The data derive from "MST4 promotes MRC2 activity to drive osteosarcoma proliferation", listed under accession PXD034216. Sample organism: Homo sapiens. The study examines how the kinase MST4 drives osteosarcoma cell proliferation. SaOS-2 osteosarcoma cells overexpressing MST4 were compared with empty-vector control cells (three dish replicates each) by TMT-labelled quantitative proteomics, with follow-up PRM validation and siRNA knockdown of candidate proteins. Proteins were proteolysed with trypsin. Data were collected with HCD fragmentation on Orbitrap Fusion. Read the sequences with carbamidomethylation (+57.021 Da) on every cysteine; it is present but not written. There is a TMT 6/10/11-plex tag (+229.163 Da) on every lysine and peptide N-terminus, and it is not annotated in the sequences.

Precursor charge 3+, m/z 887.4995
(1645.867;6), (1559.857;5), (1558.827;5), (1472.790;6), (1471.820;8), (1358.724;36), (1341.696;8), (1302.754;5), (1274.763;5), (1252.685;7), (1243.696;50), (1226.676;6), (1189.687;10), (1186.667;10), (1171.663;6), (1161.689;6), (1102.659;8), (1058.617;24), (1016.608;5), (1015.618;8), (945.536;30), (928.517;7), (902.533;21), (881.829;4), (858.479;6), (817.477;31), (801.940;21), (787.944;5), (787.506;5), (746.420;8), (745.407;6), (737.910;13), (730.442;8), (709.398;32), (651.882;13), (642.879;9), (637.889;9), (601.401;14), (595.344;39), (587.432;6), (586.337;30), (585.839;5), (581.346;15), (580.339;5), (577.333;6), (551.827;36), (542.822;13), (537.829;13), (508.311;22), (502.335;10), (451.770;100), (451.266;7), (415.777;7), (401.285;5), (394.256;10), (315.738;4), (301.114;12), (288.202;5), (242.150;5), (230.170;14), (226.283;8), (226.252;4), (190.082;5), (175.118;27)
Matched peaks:
| m/z | ion |
|---|---|
| 175.12 | y1 |
| 288.20 | y2 |
| 401.29 | y3 |
| 502.34 | y4 |
| 601.40 | y5 |
| 730.44 | y6 |
| 817.48 | y7 |
| 945.54 | y8 |
| 1058.62 | y9 |
| 1186.67 | y10 |
| 1243.70 | y11 |
| 1358.72 | y12 |
| 1471.82 | y13 |
| 1558.83 | y14 |
| 1645.87 | y15 |
| 587.43 | b1 |
| 787.51 | b3 |
| 394.26 | b3²⁺ |
| 902.53 | b4 |
| 451.77 | b4²⁺ |
| 1015.62 | b5 |
| 508.31 | b5²⁺ |
| 1102.66 | b6 |
| 551.83 | b6²⁺ |
| 1189.69 | b7 |
| 595.34 | b7²⁺ |
| 1302.75 | b8 |
| 651.88 | b8²⁺ |
| 709.40 | b9²⁺ |
| 737.91 | b10²⁺ |
| 801.94 | b11²⁺ |
| 858.48 | b12²⁺ |
| 1226.68 | y11-NH3 |
| 1341.70 | y12-NH3 |
| 542.82 | b6-H2O²⁺ |
| 1171.66 | b7-H2O |
| 586.34 | b7-H2O²⁺ |
| 642.88 | b8-H2O²⁺ |
| 1161.69 | a7 |
| 1274.76 | a8 |
| 881.83 | precursor-NH3³⁺ |
| 242.15 | int(QL) |
| 301.11 | int(N(+0.98)GQ) |
| 230.17 | intact tag |
Candidate peptides: {"KAEDLSSLN(+0.98)GQLQSEVTLLR": "confident"}
Modifications: deamidation on N9 | Formula: C109[13C]8H200N28[15N]2O39 | Monoisotopic mass: 2659.4798 Da | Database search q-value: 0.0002 | Source protein: Cyclic AMP-dependent transcription factor ATF-2 (ATF2, P15336) | Location: 383-402 | Organism: Homo sapiens | Precursor neutral mass: 2659.477 Da | Residues the ladder does not order: A2-E3